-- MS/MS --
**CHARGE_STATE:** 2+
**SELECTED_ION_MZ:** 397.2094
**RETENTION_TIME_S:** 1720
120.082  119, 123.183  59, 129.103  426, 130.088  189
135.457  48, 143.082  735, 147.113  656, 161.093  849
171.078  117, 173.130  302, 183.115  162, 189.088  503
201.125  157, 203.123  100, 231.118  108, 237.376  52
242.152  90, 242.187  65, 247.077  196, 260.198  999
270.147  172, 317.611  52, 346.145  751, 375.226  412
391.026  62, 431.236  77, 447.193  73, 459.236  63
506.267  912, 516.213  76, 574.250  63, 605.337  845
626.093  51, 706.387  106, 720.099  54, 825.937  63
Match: STVMDLK
Conf.: confident, 99%
Could also be: -
Molecular formula: C33H60N8O12S | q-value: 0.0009 | Protein's organism: Trichoplusia ni | Residues the ladder does not order: none
Annotated peaks: 147.113 y1 | 260.198 y2 | 375.226 y3 | 506.267 y4 | 605.337 y5 | 706.387 y6 | 189.088 b2 | 129.103 y1-18 | 130.088 y1-17 | 242.187 y2-18 | 171.078 b2-18 | 270.147 b3-18 | 516.213 b5-18 | 161.093 a2 | 173.130 internal TV-28 | 183.115 internal TV-18 | 201.125 internal TV | 203.123 internal VM-28 | 231.118 internal VM | 247.077 internal MD | 346.145 internal VMD | 447.193 internal TVMD

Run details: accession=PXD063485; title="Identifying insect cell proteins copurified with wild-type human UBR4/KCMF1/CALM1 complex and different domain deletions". This one is from Trichoplusia ni. Sample conditions: strain: High Five cells; material: purified recombinant human UBR4/KCMF1/CALM1 complex with copurified insect proteins; extract: HisTrap affinity and size-exclusion purification. The peptides result from digestion with trypsin. Instrument used: Orbitrap Exploris 480. Fragmentation used: HCD.